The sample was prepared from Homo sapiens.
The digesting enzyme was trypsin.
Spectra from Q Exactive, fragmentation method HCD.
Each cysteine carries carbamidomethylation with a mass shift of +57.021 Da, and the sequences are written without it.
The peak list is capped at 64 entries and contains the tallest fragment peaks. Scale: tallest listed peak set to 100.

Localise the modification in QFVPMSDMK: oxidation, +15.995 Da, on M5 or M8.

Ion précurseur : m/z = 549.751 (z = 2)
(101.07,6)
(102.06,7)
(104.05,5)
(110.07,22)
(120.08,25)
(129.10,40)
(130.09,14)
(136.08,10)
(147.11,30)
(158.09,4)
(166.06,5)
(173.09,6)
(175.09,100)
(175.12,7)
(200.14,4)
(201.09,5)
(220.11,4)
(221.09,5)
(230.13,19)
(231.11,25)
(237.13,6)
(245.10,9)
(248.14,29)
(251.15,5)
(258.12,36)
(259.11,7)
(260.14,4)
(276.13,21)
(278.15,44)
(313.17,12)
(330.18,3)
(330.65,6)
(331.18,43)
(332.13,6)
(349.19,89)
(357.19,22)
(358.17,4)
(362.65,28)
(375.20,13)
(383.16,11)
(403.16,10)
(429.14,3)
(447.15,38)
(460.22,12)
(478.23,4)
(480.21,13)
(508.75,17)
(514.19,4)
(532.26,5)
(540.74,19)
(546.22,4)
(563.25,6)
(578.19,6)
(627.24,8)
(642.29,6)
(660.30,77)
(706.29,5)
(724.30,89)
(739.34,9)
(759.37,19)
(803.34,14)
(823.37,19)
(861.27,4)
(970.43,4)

QFVPM[Oxidation]SDMK, modified at M5. Compatible with y2 at 278.15 and y4 at 480.21: M5. Not compatible: M8.

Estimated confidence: 99%
Ions assigned:
147.11 y1
278.15 y2
480.21 y4
627.24 y5
724.30 y6
362.65 y6++
823.37 y7
970.43 y8
276.13 b2
375.20 b3
129.10 y1-H2O
130.09 y1-NH3
260.14 y2-H2O
563.25 y5-CH4SO
660.30 y6-CH4SO
706.29 y6-H2O
330.65 y6-CH4SO++
759.37 y7-CH4SO
258.12 b2-H2O
259.11 b2-NH3
357.19 b3-H2O
358.17 b3-NH3
803.34 b7-H2O
101.07 a1
248.14 a2
540.74 precursor-H2O++
245.10 int. PM[Oxidation]
332.13 int. PM[Oxidation]S
447.15 int. PM[Oxidation]SD
578.19 int. PM[Oxidation]SDM
104.05 imm. M
120.08 imm. F